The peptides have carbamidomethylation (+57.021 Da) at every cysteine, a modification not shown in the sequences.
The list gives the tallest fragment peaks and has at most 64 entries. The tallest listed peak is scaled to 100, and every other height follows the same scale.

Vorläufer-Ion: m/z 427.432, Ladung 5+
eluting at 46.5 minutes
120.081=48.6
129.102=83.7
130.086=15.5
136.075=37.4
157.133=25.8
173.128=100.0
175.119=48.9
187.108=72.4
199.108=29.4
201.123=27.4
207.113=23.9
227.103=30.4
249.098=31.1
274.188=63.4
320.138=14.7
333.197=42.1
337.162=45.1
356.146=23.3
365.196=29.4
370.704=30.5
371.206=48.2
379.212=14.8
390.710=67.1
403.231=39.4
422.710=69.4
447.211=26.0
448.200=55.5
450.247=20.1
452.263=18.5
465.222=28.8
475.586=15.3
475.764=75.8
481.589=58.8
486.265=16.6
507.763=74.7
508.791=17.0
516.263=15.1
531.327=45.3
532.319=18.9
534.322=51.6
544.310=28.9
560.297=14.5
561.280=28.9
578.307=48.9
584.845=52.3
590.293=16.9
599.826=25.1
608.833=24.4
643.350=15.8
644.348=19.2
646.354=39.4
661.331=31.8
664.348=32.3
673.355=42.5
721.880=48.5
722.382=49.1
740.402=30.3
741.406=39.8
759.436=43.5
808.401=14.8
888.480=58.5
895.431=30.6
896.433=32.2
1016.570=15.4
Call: LQHAQLPEEAKELDKEVR
Estimated confidence: 99%
Chemical formula: C92H153N27O31
Calculated monoisotopic mass: 2132.1226 Da
Share of listed intensity explained: 38%
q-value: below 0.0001
Precursor neutral mass: 2132.124 Da
Peak annotations: 175.119 is y1, 274.188 is y2, 403.231 is y3, 531.327 is y4, 646.354 is y5, 759.436 is y6, 888.480 is y7, 1016.570 is y8, 508.791 is y8++, 544.310 is y9++, 608.833 is y10++, 673.355 is y11++, 721.880 is y12++, 481.589 is y12+++, 379.212 is b3, 450.247 is b4, 578.307 is b5, 599.826 is y10-H2O++, 664.348 is y11-H2O++, 560.297 is b5-H2O, 561.280 is b5-NH3, 337.162 is int. QHA, 356.146 is int. PEE, 465.222 is int. QHAQ, 722.382 is y12++ iso1
Another precursor seems to contribute: SLALSFADDGKR (3+, m/z 427.23): 201.123 is b2, 590.293 is y5, 661.331 is y6, 808.401 is y7, 895.431 is y8

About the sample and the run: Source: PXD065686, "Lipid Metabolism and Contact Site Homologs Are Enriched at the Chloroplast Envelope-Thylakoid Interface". Species sampled: Lathyrus oleraceus. Experimental condition: material: chloroplast membrane fraction; extract: sucrose gradient membrane fraction, in-gel tryptic digest. The protein sample was treated with trypsin for digestion. Instrument for these spectra: Orbitrap Eclipse.